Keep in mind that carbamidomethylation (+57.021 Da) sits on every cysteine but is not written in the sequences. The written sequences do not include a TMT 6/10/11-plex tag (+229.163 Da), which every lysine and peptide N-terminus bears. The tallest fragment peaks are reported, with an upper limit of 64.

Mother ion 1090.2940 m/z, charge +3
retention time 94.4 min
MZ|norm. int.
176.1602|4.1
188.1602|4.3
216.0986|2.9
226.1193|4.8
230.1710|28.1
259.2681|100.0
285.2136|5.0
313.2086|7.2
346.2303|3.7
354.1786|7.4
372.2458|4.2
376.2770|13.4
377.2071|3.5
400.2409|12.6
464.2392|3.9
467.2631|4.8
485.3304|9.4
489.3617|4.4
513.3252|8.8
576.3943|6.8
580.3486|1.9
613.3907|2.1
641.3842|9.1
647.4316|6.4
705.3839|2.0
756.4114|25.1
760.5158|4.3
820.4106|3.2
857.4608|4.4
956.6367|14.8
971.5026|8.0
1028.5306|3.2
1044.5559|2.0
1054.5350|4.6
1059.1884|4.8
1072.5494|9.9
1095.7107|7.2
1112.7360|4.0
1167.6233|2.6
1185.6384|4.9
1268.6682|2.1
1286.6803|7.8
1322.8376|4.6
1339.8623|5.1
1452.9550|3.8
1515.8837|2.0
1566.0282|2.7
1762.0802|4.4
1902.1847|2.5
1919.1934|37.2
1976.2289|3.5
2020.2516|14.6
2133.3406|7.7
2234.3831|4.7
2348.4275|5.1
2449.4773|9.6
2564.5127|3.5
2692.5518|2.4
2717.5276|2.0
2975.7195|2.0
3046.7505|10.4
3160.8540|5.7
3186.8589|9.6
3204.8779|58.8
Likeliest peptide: M(ox)SIQDTNTITPQQLINIRPVIASIK
Confidence: 99%
Alternative assignments: none
Modifications: oxidation on M1
Calculated mass: 3267.8630 Da
Precursor error: -0.9 ppm
Bond coverage: 20 of 24
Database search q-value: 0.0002
Source protein: DNA-directed RNA polymerase subunit beta (rpoB, P37870)
Residues: 435-459
Peaks accounted for: 1919.1934 y15 | 230.1710 whole tag | 756.4114 b5-CH4SO | 956.6367 y7 | 2020.2516 y16 | 376.2770 y1 | 400.2409 b2-CH4SO | 1072.5494 b8-CH4SO | 2449.4773 y20 | 641.3842 b4-CH4SO | 513.3252 b3-CH4SO | 971.5026 b7-CH4SO | 1286.6803 b10-CH4SO | 2133.3406 y17 | 354.1786 int. PQQ | 1095.7107 y8-NH3 | 576.3943 y3 | 647.4316 y4 | 2348.4275 y19 | 1339.8623 y10 | 1185.6384 b9-CH4SO | 467.2631 int. PQQL | 2234.3831 y18 | 1322.8376 y10-NH3 | 489.3617 y2 | 857.4608 b6-CH4SO | 760.5158 y5 | 372.2458 y5-NH3^2+ | 1112.7360 y8 | 464.2392 b2 | 1452.9550 y11 | 2564.5127 y21 | 377.2071 b1 | 820.4106 b5 | 1566.0282 y12 | 1902.1847 y15-NH3 | 2692.5518 y22 | 705.3839 b4 | 580.3486 int. PQQLI

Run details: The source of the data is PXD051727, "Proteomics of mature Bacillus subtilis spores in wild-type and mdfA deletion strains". The specimen is from Bacillus subtilis PY79. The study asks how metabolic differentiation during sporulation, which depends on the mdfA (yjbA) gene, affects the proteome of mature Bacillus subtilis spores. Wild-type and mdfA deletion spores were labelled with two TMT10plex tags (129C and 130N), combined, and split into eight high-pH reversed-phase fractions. The sample: strain: PY79; material: mature spores; extract: high pH reversed-phase peptide fraction; fraction: 8. The sample was digested using trypsin. MS instrument: Orbitrap Fusion.